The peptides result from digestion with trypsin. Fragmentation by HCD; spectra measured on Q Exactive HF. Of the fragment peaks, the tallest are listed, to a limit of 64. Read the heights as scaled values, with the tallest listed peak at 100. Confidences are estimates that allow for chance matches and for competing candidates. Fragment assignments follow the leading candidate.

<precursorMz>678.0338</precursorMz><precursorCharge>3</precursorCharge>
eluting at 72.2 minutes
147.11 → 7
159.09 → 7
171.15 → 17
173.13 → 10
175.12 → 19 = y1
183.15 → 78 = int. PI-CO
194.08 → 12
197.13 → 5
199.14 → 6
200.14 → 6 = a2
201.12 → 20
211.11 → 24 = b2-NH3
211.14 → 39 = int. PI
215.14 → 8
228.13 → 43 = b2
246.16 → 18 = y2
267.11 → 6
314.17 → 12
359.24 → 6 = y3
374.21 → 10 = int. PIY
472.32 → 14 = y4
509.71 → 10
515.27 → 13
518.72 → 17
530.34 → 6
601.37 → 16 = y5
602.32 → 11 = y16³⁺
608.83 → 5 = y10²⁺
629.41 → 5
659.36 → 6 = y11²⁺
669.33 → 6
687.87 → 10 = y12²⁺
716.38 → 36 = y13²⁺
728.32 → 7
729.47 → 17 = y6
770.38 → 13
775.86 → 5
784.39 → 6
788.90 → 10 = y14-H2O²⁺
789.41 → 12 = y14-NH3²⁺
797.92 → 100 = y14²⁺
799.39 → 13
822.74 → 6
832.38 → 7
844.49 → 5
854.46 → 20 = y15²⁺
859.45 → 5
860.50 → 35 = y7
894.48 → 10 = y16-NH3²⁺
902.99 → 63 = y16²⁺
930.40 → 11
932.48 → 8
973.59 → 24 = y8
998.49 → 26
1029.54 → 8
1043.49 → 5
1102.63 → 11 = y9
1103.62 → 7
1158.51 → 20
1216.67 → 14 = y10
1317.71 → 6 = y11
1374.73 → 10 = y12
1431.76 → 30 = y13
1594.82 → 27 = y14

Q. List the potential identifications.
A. VQPIYGGTNEIMKELIAR
Reliability: confident, 99%
Probably co-isolated: VVDLMAYMASKE/2 at m/z 678.83, with b2 = 199.14, b3 = 314.17, y6 = 728.32, y9 = 1043.49, y10 = 1158.51